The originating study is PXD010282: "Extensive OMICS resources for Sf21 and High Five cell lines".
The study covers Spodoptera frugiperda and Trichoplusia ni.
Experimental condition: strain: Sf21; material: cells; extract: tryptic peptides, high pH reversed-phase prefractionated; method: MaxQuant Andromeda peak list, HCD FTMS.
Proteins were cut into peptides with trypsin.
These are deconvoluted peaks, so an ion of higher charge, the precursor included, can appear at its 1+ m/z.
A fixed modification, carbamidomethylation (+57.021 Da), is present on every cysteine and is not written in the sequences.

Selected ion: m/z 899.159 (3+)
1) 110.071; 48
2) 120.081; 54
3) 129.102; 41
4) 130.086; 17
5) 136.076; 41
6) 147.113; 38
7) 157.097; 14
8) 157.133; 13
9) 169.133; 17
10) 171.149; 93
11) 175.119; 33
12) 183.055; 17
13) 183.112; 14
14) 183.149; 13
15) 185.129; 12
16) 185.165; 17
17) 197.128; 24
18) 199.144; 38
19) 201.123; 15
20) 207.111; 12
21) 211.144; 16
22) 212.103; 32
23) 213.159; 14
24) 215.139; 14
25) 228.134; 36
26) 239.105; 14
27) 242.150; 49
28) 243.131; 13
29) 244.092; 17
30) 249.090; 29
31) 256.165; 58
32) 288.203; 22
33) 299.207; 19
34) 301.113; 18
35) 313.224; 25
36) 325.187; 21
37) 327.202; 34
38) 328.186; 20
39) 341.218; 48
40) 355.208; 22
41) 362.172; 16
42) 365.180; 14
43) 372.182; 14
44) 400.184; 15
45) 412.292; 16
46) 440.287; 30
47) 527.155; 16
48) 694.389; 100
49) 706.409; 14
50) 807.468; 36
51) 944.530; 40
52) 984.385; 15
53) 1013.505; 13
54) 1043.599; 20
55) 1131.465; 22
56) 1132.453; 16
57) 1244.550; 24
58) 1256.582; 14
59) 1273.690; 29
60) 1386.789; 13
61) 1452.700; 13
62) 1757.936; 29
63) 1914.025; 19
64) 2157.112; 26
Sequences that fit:
1) VVGALVDQGVLEELTEVHLPELHAK | secure
Monoisotopic mass: 2694.4592 Da; Explained intensity: 67%; Backbone bonds with an ion: 14 of 24; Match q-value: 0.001; Observed mass: 2694.455 Da
Fragment ions:
1) 110.071; 48 "Imm-H"
2) 120.081; 54 "?"
3) 129.102; 41 "y1-H2O+"
4) 130.086; 17 "y1-NH3+"
5) 136.076; 41 "?"
6) 147.113; 38 "y1+"
7) 157.097; 14 "internal VG"
8) 157.133; 13 "internal AL-CO"
9) 169.133; 17 "?"
10) 171.149; 93 "a2+"
11) 175.119; 33 "?"
12) 183.055; 17 "?"
13) 183.112; 14 "?"
14) 183.149; 13 "internal LP-CO"
15) 185.129; 12 "internal AL"
16) 185.165; 17 "internal LV-CO"
17) 197.128; 24 "internal LT-H2O"
18) 199.144; 38 "b2+"
19) 201.123; 15 "y2-NH3+"
20) 207.111; 12 "?"
21) 211.144; 16 "internal LP"
22) 212.103; 32 "?"
23) 213.159; 14 "internal LV"
24) 215.139; 14 "internal LT"
25) 228.134; 36 "internal VGA"
26) 239.105; 14 "?"
27) 242.150; 49 "internal GAL"
28) 243.131; 13 "?"
29) 244.092; 17 "internal DQ"
30) 249.090; 29 "?"
31) 256.165; 58 "b3+"
32) 288.203; 22 "?"
33) 299.207; 19 "a4+"
34) 301.113; 18 "internal DQG"
35) 313.224; 25 "?"
36) 325.187; 21 "?"
37) 327.202; 34 "b4+"
38) 328.186; 20 "internal LVD"
39) 341.218; 48 "internal VGAL"
40) 355.208; 22 "y3+"
41) 362.172; 16 "?"
42) 365.180; 14 "?"
43) 372.182; 14 "?"
44) 400.184; 15 "internal VDQG"
45) 412.292; 16 "a5+"
46) 440.287; 30 "b5+"
47) 527.155; 16 "?"
48) 694.389; 100 "y6+"
49) 706.409; 14 "?"
50) 807.468; 36 "y7+"
51) 944.530; 40 "y8+"
52) 984.385; 15 "?"
53) 1013.505; 13 "?"
54) 1043.599; 20 "y9+"
55) 1131.465; 22 "?"
56) 1132.453; 16 "?"
57) 1244.550; 24 "?"
58) 1256.582; 14 "?"
59) 1273.690; 29 "y11+"
60) 1386.789; 13 "?"
61) 1452.700; 13 "?"
62) 1757.936; 29 "y15+"
63) 1914.025; 19 "y17+"
64) 2157.112; 26 "y19+"